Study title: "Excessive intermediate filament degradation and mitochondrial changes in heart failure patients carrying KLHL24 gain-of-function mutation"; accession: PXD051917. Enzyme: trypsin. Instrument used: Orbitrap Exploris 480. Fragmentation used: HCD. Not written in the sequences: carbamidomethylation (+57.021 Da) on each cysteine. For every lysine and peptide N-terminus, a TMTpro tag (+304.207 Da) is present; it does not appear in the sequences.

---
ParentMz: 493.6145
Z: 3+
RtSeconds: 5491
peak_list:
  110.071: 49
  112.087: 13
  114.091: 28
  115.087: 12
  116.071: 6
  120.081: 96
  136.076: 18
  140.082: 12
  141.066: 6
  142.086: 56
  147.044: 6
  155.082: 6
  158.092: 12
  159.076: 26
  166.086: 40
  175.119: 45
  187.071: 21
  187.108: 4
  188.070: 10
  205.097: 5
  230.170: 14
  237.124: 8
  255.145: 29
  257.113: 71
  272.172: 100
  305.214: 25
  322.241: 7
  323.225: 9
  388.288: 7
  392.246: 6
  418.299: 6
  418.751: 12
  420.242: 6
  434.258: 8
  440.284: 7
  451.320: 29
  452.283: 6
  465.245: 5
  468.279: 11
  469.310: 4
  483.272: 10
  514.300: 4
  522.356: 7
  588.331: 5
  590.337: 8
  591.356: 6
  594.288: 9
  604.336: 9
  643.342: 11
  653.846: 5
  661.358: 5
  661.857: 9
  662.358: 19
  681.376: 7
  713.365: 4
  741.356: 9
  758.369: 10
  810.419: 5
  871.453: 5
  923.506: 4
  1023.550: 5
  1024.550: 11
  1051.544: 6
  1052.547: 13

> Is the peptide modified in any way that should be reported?
Negative.

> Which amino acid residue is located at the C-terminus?
Arginine, written R.

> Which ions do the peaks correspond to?
175.12 y1 | 272.17 y2 | 514.30 y4 | 643.34 y5 | 758.37 y6 | 871.45 y7 | 452.28 b1 | 418.75 b4(2+) | 483.27 b5(2+) | 604.34 b7(2+) | 158.09 y1-NH3 | 255.15 y2-NH3 | 591.36 b2-NH3 | 112.09 imm. R-NH3 | 120.08 imm. F | 305.21 whole tag

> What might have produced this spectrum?
#1 FRIDELEPR [99%]

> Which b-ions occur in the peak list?
b1, b4, b5 and b7.

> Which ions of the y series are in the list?
y1, y2, y4, y5, y6 and y7.

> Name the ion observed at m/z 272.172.
That's y2 at m/z 272.172, in other words the last 2 residues (PR), charge 1+.